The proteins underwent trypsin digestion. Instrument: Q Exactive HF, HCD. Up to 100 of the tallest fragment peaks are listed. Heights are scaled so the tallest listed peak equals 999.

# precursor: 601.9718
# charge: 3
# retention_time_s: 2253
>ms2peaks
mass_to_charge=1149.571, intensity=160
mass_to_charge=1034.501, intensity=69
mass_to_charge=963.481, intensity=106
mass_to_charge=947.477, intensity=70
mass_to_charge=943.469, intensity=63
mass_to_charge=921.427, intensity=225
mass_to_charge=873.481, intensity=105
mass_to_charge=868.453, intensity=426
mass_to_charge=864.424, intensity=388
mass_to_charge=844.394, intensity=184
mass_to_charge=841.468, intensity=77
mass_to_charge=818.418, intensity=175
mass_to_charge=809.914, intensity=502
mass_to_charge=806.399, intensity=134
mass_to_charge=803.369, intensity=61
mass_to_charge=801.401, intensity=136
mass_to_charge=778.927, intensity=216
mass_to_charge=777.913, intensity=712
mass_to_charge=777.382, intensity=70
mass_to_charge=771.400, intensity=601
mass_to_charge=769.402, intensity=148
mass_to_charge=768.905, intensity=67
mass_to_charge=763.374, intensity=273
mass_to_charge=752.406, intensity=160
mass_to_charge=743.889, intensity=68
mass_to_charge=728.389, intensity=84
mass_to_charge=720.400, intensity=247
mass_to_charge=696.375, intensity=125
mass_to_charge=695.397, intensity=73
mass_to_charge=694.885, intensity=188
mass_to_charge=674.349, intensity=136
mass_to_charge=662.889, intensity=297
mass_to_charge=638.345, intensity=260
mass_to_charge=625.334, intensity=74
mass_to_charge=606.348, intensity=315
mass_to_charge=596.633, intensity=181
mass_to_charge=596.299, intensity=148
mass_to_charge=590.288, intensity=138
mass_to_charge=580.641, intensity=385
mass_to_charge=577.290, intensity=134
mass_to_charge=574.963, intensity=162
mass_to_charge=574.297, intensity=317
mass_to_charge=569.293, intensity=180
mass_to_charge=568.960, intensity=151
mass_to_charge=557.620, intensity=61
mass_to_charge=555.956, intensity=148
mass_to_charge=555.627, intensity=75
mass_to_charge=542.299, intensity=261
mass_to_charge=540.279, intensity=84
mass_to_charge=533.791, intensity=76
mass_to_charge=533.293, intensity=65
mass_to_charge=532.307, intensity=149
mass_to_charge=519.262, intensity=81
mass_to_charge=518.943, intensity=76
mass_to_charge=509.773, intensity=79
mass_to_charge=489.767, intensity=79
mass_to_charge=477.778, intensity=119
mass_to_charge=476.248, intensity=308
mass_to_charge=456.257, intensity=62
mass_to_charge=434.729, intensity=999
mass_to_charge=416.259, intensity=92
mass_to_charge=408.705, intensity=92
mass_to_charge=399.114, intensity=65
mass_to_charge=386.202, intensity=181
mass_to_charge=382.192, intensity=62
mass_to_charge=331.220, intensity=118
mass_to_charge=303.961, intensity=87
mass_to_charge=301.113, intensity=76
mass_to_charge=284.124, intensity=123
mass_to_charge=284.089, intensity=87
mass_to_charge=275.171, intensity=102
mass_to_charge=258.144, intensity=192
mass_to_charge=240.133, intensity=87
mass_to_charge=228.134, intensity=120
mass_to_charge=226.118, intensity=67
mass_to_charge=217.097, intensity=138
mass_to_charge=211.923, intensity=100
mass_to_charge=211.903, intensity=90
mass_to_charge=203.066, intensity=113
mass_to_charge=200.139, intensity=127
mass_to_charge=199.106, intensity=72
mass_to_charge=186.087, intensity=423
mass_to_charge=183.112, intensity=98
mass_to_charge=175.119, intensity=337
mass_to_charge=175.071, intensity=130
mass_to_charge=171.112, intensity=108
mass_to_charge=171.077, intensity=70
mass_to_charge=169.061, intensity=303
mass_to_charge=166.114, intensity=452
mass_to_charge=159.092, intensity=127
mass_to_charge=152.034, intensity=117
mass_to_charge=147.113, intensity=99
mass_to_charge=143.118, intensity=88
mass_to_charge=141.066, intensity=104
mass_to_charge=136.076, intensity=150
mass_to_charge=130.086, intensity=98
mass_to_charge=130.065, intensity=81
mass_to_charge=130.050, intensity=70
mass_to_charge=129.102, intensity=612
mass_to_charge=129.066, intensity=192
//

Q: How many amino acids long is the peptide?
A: 15 residues long.

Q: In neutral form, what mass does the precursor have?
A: Subtract 1.00728 from the m/z and multiply the result by 3: 1802.894 Da.

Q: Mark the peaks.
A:
ion	m/z
y2++	166.114
b2-NH3	169.061
y1	175.119
b2	186.087
b3-NH3	284.089
b3	301.113
y2	331.220
int. KEQ	386.202
b4-NH3	399.114
y8-CH4SO++	477.778
y8++	509.773
y13+++	540.279
y4-NH3	542.299
y9++	574.297
parent-CH4SO+++	580.641
parent-NH3+++	596.299
parent-NH3+++ isotope	596.633
y10-CH4SO++	606.348
y10++	638.345
y11-CH4SO++	662.889
y11++	694.885
y12-CH4SO++	720.400
y12-NH3++	743.889
y12++	752.406
y13-CH4SO++	777.913
y13-NH3++	801.401
b14-H2O++	806.399
y13++	809.914

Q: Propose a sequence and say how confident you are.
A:
1. GQDDLKEQLAM[Oxidation]VERR | very strong